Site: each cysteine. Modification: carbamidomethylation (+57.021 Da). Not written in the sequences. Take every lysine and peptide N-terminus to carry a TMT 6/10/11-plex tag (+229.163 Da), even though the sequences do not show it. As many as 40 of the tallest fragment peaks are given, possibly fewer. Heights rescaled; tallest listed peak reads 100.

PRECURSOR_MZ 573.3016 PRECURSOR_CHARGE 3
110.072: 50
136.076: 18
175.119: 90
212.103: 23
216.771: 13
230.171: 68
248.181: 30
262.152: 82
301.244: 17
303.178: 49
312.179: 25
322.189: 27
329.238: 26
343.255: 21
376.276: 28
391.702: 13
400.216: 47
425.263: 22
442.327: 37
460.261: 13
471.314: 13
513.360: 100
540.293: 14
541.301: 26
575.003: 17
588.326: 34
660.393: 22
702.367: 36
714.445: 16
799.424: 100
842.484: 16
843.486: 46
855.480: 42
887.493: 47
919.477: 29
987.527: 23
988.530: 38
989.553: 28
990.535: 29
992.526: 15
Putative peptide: VLAM[+15.9949]SGDPNYLHR, probability 0.99
Formula: C72[13C]4H121N20[15N]O22S
Theoretical neutral mass: 1716.8820 Da
Precursor error: +0.5 ppm
Observed mass: 1716.883 Da
Order not fixed by the main ion series: S5-D7
Fragment ions:
* 110.072 = imm H
* 136.076 = imm Y
* 175.119 = y1
* 212.103 = int(PN)
* 230.171 = whole tag
* 301.244 = a1
* 312.179 = y2
* 329.238 = b1
* 391.702 = y6-NH3^2
* 400.216 = y6^2
* 425.263 = y3
* 442.327 = b2
* 513.360 = b3
* 588.326 = y4
* 660.393 = b4
* 702.367 = y5
* 799.424 = y6
* 855.480 = b7-CH4SO
* 919.477 = b7

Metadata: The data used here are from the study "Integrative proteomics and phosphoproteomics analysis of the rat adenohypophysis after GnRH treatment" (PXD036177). Derived from Rattus norvegicus. Conditions of this sample: material: adenohypophysis; multiplexed conditions: negative control and GnRH (gonadorelin) treated. Peptides were produced with trypsin as the protease. Instrument: Q Exactive HF, HCD.